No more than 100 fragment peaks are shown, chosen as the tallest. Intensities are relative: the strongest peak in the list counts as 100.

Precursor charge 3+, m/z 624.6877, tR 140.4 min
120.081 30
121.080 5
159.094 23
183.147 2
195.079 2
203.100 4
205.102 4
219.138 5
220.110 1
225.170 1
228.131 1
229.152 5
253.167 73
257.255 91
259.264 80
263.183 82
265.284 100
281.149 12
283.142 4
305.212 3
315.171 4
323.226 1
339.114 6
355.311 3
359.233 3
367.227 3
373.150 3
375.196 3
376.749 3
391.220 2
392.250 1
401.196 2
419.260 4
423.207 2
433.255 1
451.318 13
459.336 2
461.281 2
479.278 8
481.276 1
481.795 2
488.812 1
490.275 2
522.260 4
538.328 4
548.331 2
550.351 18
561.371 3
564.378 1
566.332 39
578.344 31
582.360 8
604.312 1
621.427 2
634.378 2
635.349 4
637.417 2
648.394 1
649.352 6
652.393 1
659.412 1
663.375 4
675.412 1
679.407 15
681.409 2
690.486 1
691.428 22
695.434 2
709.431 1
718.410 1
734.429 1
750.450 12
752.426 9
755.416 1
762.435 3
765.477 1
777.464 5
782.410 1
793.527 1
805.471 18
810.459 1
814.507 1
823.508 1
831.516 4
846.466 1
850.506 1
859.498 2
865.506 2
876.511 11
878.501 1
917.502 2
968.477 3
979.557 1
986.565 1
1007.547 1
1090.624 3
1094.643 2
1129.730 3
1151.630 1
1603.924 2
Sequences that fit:
1. [TMTpro]-SSVINAMLWDK[TMTpro] | 99%
PTMs: a TMTpro tag on the N-terminus and a TMTpro tag on K11 | Chemical formula: C72[13C]14H140N16[15N]4O23S | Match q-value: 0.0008 | Stretches of unproven order: S1-S2, W9-D10
Fragment annotation:
578.344 b(3)
691.428 b(4)
805.471 b(5)
550.351 a(3)
451.318 y(1)
876.511 b(6)
752.426 y(3)
479.278 b(2)
305.212 cleaved tag
865.506 y(4)
548.331 y(2)-H2O
433.255 y(4)(2+)
1007.547 b(7)
979.557 a(7)

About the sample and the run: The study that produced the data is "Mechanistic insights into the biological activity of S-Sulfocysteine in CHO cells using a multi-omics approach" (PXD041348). Source organism: Cricetulus griseus. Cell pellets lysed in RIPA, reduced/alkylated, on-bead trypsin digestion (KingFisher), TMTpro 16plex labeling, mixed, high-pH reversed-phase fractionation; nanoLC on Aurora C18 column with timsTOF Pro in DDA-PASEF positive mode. Sample conditions: run type: fraction series; strain: CHO-K1 GS; material: cells; extract: tryptic peptides, high pH reversed-phase fraction; fraction: fraction 4. The protein sample was treated with trypsin for digestion. Measured on timsTOF Pro.